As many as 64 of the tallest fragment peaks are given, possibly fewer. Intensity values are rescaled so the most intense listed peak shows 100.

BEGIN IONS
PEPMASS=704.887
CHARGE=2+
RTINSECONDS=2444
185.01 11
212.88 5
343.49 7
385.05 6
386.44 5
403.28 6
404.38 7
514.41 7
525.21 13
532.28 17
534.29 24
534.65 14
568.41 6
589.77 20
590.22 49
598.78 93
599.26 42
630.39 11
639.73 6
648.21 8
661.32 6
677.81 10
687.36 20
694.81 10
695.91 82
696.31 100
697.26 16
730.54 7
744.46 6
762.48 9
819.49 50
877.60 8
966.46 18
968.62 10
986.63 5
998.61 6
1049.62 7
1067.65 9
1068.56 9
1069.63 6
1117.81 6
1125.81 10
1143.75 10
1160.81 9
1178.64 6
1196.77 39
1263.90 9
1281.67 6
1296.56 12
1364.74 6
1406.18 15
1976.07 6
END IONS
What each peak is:
| m/z | ion |
|---|---|
| 403.28 | y(3) +QKK |
| 532.28 | y(4) +E |
| 661.32 | y(5) +E |
| 762.48 | y(6) +T |
| 819.49 | y(7) +G |
| 966.46 | y(8) +F |
| 1067.65 | y(9) +T |
| 534.29 | y(9)^2 |
| 1196.77 | y(10) +E |
| 598.78 | y(10)^2 |
| 648.21 | y(11)^2 +V |
| 590.22 | b(5) |
| 877.60 | b(8) +GTE |
| 385.05 | y(3)-18 |
| 514.41 | y(4)-18 |
| 744.46 | y(6)-18 |
| 1049.62 | y(9)-18 |
| 525.21 | y(9)-18^2 |
| 1178.64 | y(10)-18 |
| 589.77 | y(10)-18^2 |
| 730.54 | b(7)-18 |
| 185.01 | a(2) |
| 696.31 | precursor-18^2 |
Likeliest peptide: LVETFGTEEQKK
Chance of being right: 99%
Other candidates: -
PTMs: none
Formula: C62H101N15O22
Calculated mass: 1407.7246 Da
Matched intensity: 59%
Bonds covered: 9 of 11
Protein: Acyl-CoA dehydrogenase (acdA2, A0A975BLY8)
Taxon: Desulfonema magnum
Precursor neutral mass: 1407.759 Da
Order not fixed by the main ion series: Q10-K12

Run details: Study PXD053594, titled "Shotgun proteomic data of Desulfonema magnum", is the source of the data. The sample was taken from Desulfonema magnum str. Montpellier. Cleavage enzyme: trypsin. The data come from Bruker Daltonics amaZon series. Fragment m/z values are accurate only to about 0.5.